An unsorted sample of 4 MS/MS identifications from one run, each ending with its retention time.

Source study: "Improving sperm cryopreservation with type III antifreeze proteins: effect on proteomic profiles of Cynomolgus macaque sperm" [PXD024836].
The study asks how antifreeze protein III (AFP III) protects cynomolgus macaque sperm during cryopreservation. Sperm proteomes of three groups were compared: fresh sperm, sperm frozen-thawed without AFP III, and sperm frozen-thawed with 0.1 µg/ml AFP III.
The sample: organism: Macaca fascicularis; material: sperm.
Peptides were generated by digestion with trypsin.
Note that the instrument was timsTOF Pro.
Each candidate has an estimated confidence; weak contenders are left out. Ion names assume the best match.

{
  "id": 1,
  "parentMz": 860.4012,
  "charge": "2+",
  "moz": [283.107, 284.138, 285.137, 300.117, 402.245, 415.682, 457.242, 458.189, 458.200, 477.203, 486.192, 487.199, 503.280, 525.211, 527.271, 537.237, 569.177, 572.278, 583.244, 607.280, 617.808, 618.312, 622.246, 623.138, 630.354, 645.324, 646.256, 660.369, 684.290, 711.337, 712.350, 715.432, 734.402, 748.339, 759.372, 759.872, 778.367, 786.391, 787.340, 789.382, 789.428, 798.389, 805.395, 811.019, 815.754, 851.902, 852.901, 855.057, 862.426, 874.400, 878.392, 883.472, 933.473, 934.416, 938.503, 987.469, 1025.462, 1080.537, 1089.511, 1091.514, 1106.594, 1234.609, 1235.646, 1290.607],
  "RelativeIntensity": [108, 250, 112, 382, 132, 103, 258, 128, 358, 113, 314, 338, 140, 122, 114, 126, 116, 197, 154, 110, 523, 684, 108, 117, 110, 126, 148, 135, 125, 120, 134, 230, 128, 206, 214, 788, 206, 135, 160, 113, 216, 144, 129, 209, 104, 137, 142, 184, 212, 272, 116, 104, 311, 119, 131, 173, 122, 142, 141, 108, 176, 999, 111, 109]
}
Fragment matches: 300.117 = b(3), 457.242 = y(4), 458.200 = a(4), 486.192 = b(4), 572.278 = y(5), 583.244 = b(5), 617.808 = y(11)++, 618.312 = y(11)++ M+1, 622.246 = b(6)-H2O, 759.372 = y(13)++, 786.391 = y(7), 787.340 = b(7), 851.902 = precursor-NH3++, 933.473 = y(8), 1080.537 = y(9), 1234.609 = y(11)
Putative IDs:
1. DSPWPGFFTLDGQPR, very strong
Recorded at 71.9 min

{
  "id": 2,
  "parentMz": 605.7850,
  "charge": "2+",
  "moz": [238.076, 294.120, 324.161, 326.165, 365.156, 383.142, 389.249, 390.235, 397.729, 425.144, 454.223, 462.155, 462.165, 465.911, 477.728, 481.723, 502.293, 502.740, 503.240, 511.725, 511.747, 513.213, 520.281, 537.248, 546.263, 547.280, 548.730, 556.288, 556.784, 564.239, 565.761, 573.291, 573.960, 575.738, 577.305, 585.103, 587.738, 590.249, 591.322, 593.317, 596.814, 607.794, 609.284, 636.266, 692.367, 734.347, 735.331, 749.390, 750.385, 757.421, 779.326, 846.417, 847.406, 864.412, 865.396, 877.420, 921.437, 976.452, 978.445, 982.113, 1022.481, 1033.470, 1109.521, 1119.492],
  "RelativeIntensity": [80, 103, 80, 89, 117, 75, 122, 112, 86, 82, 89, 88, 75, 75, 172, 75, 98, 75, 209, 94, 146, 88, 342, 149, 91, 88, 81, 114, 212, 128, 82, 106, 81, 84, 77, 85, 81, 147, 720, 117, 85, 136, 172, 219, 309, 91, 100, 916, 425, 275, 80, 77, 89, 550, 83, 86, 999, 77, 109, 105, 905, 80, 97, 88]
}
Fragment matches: 389.249 = y(3), 502.740 = y(10)-H2O++, 503.240 = y(10)-NH3++, 511.747 = y(10)++, 520.281 = y(4), 546.263 = y(11)-H2O++, 591.322 = y(5), 692.367 = y(6), 749.390 = y(7), 846.417 = y(8)-H2O, 847.406 = y(8)-NH3, 864.412 = y(8), 921.437 = y(9), 1022.481 = y(10), 1109.521 = y(11)
Putative IDs:
1. TSTGDGTAMITR, very strong
Recorded at 10.4 min

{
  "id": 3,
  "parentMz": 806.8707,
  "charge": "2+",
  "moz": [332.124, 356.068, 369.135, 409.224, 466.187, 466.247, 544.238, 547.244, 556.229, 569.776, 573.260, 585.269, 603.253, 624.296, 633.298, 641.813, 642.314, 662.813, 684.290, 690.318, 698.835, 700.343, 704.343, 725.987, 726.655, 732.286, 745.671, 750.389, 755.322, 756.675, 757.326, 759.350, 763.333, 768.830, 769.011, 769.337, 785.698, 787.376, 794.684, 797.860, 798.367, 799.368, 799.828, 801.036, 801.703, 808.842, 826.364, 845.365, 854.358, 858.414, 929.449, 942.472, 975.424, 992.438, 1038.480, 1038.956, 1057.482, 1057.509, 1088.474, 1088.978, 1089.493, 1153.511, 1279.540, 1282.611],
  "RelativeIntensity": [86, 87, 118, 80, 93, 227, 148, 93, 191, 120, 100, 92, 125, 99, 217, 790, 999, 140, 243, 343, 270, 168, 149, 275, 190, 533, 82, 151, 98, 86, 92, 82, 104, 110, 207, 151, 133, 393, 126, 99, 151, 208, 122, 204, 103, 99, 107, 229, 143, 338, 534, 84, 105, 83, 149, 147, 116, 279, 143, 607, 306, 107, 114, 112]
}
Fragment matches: 409.224 = y(3), 466.247 = y(4), 556.229 = b(5), 633.298 = y(12)-NH3++, 641.813 = y(12)++, 642.314 = y(12)++ M+1, 684.290 = b(6), 690.318 = y(13)-NH3++, 698.835 = y(13)++, 700.343 = y(6), 755.322 = b(7), 787.376 = y(7), 797.860 = precursor-H2O++, 798.367 = precursor-NH3++, 826.364 = b(8), 858.414 = y(8), 929.449 = y(9), 1057.509 = y(10), 1282.611 = y(12)
Putative IDs:
1. SENPQQAASSFGPHR, very strong
Recorded at 36.7 min

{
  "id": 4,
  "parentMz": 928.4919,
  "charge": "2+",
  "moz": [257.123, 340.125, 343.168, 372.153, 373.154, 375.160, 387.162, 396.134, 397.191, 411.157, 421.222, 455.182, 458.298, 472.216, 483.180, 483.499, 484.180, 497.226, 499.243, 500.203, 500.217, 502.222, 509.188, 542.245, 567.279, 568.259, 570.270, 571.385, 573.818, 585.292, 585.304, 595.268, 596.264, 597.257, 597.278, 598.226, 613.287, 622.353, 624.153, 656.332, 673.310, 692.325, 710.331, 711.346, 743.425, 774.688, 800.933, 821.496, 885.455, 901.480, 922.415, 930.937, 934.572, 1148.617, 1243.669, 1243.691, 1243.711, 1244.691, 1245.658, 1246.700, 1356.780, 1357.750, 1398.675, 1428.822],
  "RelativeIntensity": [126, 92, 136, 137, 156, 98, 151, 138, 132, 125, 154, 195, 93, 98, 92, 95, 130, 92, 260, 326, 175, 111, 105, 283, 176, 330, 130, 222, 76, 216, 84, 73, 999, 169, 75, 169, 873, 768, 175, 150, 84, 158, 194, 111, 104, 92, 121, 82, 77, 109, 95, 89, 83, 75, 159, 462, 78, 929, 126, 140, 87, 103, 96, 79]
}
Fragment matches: 257.123 = b(3), 372.153 = b(4), 411.157 = b(5)-H2O, 458.298 = y(4), 472.216 = a(6), 483.180 = b(6)-NH3, 500.217 = b(6), 571.385 = y(5), 573.818 = y(10)++, 585.292 = a(7), 596.264 = b(7)-NH3, 613.287 = b(7), 622.353 = y(11)++, 692.325 = b(8)-H2O, 710.331 = b(8), 821.496 = y(7), 922.415 = b(10), 934.572 = y(8), 1243.711 = y(11), 1356.780 = y(12), 1398.675 = b(14)
Putative IDs:
1. AANN[Deamidated]GALPPDLSYIVLAR, strong
Recorded at 68.5 min